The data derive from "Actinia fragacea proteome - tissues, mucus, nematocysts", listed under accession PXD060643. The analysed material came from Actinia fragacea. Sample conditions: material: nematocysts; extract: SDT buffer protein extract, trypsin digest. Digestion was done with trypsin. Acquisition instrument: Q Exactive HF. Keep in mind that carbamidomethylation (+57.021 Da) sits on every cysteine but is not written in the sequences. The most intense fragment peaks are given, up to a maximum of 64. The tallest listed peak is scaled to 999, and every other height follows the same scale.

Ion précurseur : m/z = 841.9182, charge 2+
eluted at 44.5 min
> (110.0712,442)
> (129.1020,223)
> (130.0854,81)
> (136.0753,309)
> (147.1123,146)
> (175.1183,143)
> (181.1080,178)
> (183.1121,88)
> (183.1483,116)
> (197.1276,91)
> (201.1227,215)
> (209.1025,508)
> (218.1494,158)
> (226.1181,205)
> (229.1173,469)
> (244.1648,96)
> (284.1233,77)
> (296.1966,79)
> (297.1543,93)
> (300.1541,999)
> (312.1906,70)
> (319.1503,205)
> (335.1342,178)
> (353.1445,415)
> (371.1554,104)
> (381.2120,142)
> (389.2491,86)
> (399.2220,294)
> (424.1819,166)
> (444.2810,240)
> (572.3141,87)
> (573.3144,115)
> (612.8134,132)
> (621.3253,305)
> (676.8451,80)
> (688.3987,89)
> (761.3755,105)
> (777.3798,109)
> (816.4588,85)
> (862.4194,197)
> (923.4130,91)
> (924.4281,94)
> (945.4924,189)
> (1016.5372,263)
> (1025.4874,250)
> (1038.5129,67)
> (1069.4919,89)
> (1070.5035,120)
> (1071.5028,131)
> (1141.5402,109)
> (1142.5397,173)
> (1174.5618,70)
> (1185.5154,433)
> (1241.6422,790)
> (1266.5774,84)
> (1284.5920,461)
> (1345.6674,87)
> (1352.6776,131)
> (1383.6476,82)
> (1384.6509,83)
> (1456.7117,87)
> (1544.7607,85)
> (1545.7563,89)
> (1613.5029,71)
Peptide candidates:
1. [-17.0265]-QASTAPQAEQAEVTIR: firm, 99%
Formula: C70H115N21O27; Theoretical neutral mass: 1681.8271 Da; Share of listed intensity explained: 32%; Bonds covered: 8 of 15; Protein match: carbonyl reductase (NADPH) (LOC116298141, A0A6P8I3G2); Protein positions: 95-110; Stretches of unproven order: Q1-T4, P6-Q7, A11-V13, T14-I15
Identified fragments:
y1 175.1183
y3 389.2491
y6 688.3987
y7 816.4588
y8 945.4924
y9 1016.5372
y11 1241.6422
y11^2 621.3253
b4 371.1554
y11-NH3^2 612.8134
b4-H2O 353.1445
b5-H2O 424.1819
internal APQ 297.1543
internal AEV 300.1541